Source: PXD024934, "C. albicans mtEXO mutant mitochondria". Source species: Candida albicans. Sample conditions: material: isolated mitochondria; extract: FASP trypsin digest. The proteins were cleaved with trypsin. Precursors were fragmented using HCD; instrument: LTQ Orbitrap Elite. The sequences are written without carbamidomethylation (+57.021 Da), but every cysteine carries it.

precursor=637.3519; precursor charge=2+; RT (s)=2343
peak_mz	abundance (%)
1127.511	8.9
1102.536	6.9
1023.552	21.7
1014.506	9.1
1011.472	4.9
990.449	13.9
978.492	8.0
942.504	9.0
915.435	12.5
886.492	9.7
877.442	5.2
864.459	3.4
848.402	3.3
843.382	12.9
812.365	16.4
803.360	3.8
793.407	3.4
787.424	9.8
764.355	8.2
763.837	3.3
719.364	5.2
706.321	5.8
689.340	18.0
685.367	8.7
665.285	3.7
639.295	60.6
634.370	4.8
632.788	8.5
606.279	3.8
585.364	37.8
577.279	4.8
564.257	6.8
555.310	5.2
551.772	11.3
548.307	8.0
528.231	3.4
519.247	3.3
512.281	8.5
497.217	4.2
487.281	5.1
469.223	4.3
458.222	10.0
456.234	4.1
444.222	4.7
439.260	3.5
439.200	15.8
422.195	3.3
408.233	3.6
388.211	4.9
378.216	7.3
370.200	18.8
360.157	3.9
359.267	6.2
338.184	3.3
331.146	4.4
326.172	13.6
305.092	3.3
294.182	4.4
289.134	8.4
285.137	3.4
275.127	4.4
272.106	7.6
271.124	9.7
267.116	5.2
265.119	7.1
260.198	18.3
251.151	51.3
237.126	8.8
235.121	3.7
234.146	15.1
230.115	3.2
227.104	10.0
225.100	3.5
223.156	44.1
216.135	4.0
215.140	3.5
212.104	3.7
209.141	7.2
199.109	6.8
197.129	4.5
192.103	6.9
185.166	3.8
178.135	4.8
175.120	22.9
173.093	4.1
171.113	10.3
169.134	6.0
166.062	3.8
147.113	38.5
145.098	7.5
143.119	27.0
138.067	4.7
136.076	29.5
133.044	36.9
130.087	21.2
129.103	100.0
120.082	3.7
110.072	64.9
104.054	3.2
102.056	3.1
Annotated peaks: y1 +K 147.113, y2 +I 260.198, y3 +V 359.267, y5 +PE 585.364, y7 +SD 787.424, y8 +V 886.492, y9 +H 1023.552, y9++ 512.281, b2 +HL 251.151, b3 +H 388.211, b4 +V 487.281, b6 +SD 689.340, b8 +PE 915.435, b8++ 458.222, b9 +V 1014.506, y1-H2O 129.103, y1-NH3 130.087, b3-H2O 370.200, a2 223.156, internal PEV 326.172, internal PEVI 439.260, Imm-E 102.056, Imm-H 110.072
Proposed peptides:
- HLHVSDPEVIK - 0.99
Calculated mass: 1272.6826 Da
Mass error: +5.2 ppm
Intensity explained: 46%
Backbone bonds with an ion: 7 of 10
From protein: Lon protease homolog, mitochondrial (PIM1, Q5A6N1)
Residues: 201-211
Species: Candida albicans
Observed mass: 1272.689 Da
Order taken from the database: H1-L2, S5-D6, P7-E8
Probably mixed in: GLCGSIHSQVSK (2+, m/z 636.83): b2 171.113, y2 234.146, b3 331.146, y5 548.307, y6 685.367, y9 942.504, y10 1102.536